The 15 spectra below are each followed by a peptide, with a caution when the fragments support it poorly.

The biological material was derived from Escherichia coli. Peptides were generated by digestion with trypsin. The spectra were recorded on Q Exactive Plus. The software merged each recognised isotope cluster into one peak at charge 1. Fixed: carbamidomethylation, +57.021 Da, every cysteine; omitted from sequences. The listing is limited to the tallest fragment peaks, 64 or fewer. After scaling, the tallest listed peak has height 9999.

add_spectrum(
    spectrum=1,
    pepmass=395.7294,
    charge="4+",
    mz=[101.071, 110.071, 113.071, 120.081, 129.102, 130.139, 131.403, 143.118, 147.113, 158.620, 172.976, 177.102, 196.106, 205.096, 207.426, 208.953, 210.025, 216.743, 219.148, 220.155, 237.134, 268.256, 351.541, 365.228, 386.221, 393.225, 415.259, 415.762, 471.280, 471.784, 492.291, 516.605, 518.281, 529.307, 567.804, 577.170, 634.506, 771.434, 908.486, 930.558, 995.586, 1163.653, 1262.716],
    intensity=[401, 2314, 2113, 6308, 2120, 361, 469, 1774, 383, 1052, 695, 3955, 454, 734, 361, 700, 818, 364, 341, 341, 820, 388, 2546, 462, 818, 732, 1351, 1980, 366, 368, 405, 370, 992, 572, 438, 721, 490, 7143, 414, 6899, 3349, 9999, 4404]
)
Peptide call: IGFVGVVHPELERK
P(correct): 0.90
Chemical formula: C73H118N20O19
Bonds covered: 6 of 13
Measured neutral mass: 1578.888 Da
Stretches of unproven order: I1-F3, G5-V7, P9-E10, L11-R13
Peaks accounted for: 110.07 immonium H; 120.08 immonium F; 129.10 y1-H2O; 143.12 a2; 147.11 y1; 177.10 GF-CO internal; 205.10 GF internal; 237.13 VH internal; 386.22 y6++; 393.23 GVVH internal; 518.28 b10++; 771.43 y6; 908.49 y7; 1163.65 y10; 1262.72 y11

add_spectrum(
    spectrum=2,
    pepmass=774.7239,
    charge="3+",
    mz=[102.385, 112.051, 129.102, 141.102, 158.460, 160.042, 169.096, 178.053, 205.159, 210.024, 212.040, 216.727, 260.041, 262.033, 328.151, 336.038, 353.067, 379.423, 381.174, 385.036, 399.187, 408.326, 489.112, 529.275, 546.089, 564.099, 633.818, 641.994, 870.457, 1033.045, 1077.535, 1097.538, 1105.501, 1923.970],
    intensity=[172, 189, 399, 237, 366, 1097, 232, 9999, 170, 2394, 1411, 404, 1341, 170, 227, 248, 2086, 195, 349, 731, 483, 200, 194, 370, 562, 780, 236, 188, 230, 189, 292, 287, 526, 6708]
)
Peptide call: APTEPSAGGEVKTPEQLTPEQR
P(correct): 0.60
Competing matches: none of these (0.40)
Measured neutral mass: 2321.150 Da
Peaks accounted for: 141.10 a2; 169.10 b2; 328.15 PTE internal; 381.17 b4-H2O; 399.19 b4; 529.28 y4; 870.46 y16++; 1077.54 y20++; 1097.54 y9; 1923.97 y18

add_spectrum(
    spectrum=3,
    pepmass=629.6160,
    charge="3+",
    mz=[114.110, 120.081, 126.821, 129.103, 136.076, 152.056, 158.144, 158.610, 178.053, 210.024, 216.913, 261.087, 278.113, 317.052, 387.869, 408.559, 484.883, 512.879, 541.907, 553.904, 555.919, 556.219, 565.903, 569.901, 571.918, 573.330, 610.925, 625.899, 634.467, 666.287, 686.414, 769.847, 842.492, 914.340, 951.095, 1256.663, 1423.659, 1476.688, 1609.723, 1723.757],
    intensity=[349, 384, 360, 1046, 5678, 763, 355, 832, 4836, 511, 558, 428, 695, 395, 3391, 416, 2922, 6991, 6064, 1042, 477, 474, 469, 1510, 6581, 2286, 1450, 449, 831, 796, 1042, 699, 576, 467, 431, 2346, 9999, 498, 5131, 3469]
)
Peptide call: YNADPDRLFESSGCAGK
P(correct): 0.90
Chemical formula: C79H119N23O29S
Bonds covered: 5 of 16
Measured neutral mass: 1885.826 Da
Stretches of unproven order: P5-E10, S11-K17
Peaks accounted for: 120.08 immonium F; 129.10 y1-H2O; 136.08 immonium Y; 261.09 b2-NH3; 278.11 b2; 666.29 y7; 769.85 y14++; 1423.66 y13; 1609.72 y15; 1723.76 y16

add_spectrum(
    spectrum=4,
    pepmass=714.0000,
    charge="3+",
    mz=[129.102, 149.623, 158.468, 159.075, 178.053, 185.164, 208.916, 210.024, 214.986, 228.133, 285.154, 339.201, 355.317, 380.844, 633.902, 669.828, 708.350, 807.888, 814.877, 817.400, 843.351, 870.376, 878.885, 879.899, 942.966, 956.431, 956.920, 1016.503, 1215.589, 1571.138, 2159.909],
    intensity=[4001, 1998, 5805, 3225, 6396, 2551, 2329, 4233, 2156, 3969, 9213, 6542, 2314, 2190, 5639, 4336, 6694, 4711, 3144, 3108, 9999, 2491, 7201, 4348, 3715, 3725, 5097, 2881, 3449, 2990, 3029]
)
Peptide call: LNGVECESPVVICNEQHR
P(correct): 0.90
Chemical formula: C87H142N28O31S2
Bonds covered: 6 of 17
Measured neutral mass: 2138.978 Da
Stretches of unproven order: L1-N2, E5-E7, S8-V11, C13-R18
Peaks accounted for: 228.13 b2; 285.15 b3; 669.83 y11++; 843.35 y6; 870.38 y14-NH3++; 878.89 y14++; 956.43 y7

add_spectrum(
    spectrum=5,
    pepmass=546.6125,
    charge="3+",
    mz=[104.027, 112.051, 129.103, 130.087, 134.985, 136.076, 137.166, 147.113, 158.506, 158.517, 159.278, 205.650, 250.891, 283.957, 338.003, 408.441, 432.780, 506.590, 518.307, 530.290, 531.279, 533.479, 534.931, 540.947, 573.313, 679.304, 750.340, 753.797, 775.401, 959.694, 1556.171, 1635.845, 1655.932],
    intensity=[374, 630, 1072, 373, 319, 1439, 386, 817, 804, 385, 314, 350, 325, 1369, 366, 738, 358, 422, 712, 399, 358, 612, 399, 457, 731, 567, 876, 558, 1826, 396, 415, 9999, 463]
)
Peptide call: KGSENYALTTNQGVR
P(correct): 0.90
Chemical formula: C68H112N22O25
Bonds covered: 4 of 14
Measured neutral mass: 1636.816 Da
Stretches of unproven order: K1-Y6, N11-R15
Peaks accounted for: 136.08 immonium Y; 540.95 precursor-NH3+++; 573.31 y5; 679.30 b6; 750.34 b7; 775.40 y7

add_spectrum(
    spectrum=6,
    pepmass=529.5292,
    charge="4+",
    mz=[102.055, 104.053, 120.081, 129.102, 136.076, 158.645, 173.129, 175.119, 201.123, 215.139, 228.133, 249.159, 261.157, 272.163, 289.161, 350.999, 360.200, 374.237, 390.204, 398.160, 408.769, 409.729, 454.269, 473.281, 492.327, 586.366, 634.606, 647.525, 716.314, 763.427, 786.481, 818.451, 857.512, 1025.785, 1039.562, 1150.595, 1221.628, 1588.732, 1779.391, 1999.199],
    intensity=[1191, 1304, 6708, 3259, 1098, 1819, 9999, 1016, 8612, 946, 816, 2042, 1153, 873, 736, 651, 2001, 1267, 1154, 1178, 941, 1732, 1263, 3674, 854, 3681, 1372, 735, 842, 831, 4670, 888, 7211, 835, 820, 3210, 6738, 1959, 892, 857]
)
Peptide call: KIIHPM[+15.9949]GEIDAMEFLINK
P(correct): 0.85
Competing matches: KIIHPMGEIDAM[+15.9949]EFLINK (0.05)
The doubt is over which residue is modified.
Chemical formula: C95H155N23O27S2
Bonds covered: 6 of 17
Measured neutral mass: 2114.088 Da
Stretches of unproven order: K1-H4, P5-D10, E13-L15, N17-K18
Peaks accounted for under the best match: 102.06 immonium E; 104.05 immonium M; 120.08 immonium F; 129.10 y1-H2O; 261.16 y2; 360.20 b6-NH3++; 374.24 y3; 390.20 EFL internal; 492.33 b4; 763.43 y6; 1150.60 b10; 1221.63 b11

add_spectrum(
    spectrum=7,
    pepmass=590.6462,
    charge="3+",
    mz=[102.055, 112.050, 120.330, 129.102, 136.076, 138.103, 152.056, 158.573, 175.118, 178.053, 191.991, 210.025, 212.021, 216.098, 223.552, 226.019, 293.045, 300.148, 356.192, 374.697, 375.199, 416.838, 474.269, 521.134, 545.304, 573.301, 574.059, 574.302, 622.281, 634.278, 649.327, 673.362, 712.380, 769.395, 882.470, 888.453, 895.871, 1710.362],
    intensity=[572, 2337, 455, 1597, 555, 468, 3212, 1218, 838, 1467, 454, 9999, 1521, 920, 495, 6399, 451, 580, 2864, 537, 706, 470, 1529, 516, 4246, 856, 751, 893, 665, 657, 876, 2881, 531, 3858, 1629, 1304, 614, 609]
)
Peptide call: NAREQLGLSQQAVAER
P(correct): 0.99
Chemical formula: C72H124N26O26
Bonds covered: 9 of 15
Measured neutral mass: 1768.917 Da
Stretches of unproven order: N1-Q5, S9-Q10, A14-E15
Peaks accounted for: 102.06 immonium E; 175.12 y1; 300.15 b5++; 375.20 y3; 474.27 y4; 545.30 y5; 673.36 y6; 712.38 b6; 769.40 b7; 882.47 b8; 888.45 y8

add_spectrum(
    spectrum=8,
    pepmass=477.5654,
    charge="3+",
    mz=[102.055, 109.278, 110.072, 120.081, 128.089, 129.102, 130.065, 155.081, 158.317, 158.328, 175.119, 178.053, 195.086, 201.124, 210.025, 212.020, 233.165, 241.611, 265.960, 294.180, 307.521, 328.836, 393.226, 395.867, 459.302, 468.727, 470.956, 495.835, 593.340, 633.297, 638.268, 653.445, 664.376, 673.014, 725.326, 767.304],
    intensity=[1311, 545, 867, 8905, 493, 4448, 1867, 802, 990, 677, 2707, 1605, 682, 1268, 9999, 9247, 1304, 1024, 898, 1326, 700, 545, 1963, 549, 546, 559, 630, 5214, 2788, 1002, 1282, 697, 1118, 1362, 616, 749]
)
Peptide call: HGEWQEASLAFR
P(correct): 0.99
Chemical formula: C64H91N19O19
Bonds covered: 6 of 11
Measured neutral mass: 1429.674 Da
Stretches of unproven order: H1-G2, E3-Q5, S8-L9, A10-F11
Peaks accounted for: 102.06 immonium E; 110.07 immonium H; 120.08 immonium F; 175.12 y1; 195.09 b2; 393.23 y3; 593.34 y5; 638.27 b5; 664.38 y6; 767.30 b6

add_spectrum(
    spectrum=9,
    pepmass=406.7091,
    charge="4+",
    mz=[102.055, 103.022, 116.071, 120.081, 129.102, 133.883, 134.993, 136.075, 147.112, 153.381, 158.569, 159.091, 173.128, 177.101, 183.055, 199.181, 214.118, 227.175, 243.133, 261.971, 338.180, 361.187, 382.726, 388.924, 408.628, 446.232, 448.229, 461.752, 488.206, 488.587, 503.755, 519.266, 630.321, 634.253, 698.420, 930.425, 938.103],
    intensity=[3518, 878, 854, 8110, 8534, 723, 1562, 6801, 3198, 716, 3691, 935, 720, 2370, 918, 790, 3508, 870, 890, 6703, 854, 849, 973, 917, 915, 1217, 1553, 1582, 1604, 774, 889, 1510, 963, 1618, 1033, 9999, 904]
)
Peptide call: VNFEPDSAFRGEKK
P(correct): 0.90
Chemical formula: C72H110N20O23
Bonds covered: 6 of 13
Measured neutral mass: 1622.807 Da
Stretches of unproven order: V1-N2, E4-P5, S7-A8, F9-K13
Peaks accounted for: 102.06 immonium E; 120.08 immonium F; 129.10 y1-H2O; 147.11 y1; 214.12 b2; 361.19 b3; 382.73 y6++; 461.75 y8++; 519.27 y9++

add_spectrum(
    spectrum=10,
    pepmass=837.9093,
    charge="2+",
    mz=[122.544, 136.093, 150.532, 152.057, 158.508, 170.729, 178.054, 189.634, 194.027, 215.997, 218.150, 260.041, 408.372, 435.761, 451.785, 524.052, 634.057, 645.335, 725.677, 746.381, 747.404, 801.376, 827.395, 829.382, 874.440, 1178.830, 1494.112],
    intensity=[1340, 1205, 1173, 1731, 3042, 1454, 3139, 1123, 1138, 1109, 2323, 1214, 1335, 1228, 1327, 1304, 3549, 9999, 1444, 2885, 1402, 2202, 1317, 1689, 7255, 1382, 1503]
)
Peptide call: TADQGTNIQTPAQMAK
P(correct): 0.90
Chemical formula: C68H115N21O26S
Bonds covered: 4 of 15
Measured neutral mass: 1673.804 Da
Stretches of unproven order: T1-I8, P11-M14, A15-K16
Peaks accounted for: 218.15 y2; 645.34 y6; 746.38 y7; 801.38 b8; 829.38 precursor-NH3++; 874.44 y8

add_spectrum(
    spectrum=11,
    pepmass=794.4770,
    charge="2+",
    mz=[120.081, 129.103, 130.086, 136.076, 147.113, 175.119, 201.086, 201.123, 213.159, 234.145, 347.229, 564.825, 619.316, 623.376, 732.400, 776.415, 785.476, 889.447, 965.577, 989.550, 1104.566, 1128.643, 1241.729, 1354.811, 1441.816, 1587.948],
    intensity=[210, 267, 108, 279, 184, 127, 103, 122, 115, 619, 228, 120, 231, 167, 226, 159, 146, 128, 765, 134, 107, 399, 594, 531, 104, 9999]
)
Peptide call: [-17.0265]-QIHKELLISVPLSK
P(correct): 0.90
Chemical formula: C74H126N18O20
Bonds covered: 5 of 13
Measured neutral mass: 1586.939 Da
Stretches of unproven order: Q1-E5, L7-P11
Peaks accounted for: 129.10 y1-H2O; 130.09 y1-NH3; 147.11 y1; 234.15 y2; 347.23 y3; 619.32 b5; 732.40 b6; 785.48 precursor-H2O++; 1241.73 b11; 1354.81 b12; 1441.82 b13; 1587.95 precursor

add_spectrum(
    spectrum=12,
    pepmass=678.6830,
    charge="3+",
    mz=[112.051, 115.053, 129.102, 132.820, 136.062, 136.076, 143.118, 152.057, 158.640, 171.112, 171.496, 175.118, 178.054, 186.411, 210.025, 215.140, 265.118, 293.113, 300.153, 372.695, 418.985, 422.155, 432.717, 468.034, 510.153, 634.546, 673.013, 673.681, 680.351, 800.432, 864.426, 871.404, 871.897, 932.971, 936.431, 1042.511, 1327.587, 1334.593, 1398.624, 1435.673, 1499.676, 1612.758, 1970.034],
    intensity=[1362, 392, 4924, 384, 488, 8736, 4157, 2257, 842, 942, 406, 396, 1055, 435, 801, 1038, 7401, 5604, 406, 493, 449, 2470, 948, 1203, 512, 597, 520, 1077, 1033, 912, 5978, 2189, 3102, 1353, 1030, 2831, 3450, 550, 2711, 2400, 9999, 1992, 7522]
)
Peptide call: AVEEARAVTDKPSLLM[+15.9949]CK
P(correct): 0.90
Chemical formula: C85H148N24O29S2
Bonds covered: 4 of 17
Measured neutral mass: 2033.027 Da
Stretches of unproven order: A1-V2, E4-D10, P12-K18
Peaks accounted for: 129.10 y1-H2O; 143.12 a2; 171.11 b2; 300.15 b3; 432.72 y7++; 800.43 y7-CH4SO; 864.43 y7; 1042.51 b10

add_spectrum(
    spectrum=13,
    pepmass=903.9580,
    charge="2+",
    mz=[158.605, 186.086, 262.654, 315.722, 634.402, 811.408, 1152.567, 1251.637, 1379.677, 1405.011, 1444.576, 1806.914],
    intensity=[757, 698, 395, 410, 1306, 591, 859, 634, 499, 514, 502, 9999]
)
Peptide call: GQIEGAVSSSDASTEKLK
P(correct): 0.60
Competing matches: none of these (0.40)
Measured neutral mass: 1805.901 Da
Peaks accounted for: 186.09 b2; 811.41 y16++; 1152.57 y11; 1251.64 y12; 1379.68 y14

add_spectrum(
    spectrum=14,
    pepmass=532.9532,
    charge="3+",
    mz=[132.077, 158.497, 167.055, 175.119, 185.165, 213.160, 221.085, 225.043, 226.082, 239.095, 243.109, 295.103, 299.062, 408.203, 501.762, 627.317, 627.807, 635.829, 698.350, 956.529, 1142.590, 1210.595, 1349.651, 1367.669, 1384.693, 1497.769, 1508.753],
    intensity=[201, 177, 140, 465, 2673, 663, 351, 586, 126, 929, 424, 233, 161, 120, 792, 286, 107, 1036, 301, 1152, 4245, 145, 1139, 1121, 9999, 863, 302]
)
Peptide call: VINQGEGAIPARTDR
P(correct): 0.99
Chemical formula: C66H113N23O23
Bonds covered: 7 of 14
Measured neutral mass: 1595.838 Da
Stretches of unproven order: G5-E6, A8-D14
Peaks accounted for: 175.12 y1; 185.17 a2; 213.16 b2; 243.11 NQ internal; 627.32 y12-NH3++; 635.83 y12++; 698.35 b7; 956.53 y9; 1142.59 y11; 1367.67 y13-NH3; 1384.69 y13; 1497.77 y14

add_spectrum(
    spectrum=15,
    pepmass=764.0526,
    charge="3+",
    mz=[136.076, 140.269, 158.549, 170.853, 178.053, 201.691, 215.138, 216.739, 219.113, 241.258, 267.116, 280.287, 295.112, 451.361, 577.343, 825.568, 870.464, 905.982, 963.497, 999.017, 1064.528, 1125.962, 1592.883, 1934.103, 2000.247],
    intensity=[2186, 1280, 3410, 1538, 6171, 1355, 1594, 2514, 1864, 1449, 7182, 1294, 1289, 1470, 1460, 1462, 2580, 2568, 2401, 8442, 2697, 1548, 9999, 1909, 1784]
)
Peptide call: YMANAM[+15.9949]GPEGVRVNAISAGPIR
P(correct): 0.60
Competing matches: none of these (0.40)
Measured neutral mass: 2289.136 Da
Peaks accounted for: 136.08 immonium Y; 267.12 a2; 295.11 b2; 577.34 y11++; 870.46 y17++; 905.98 y18++; 1592.88 y16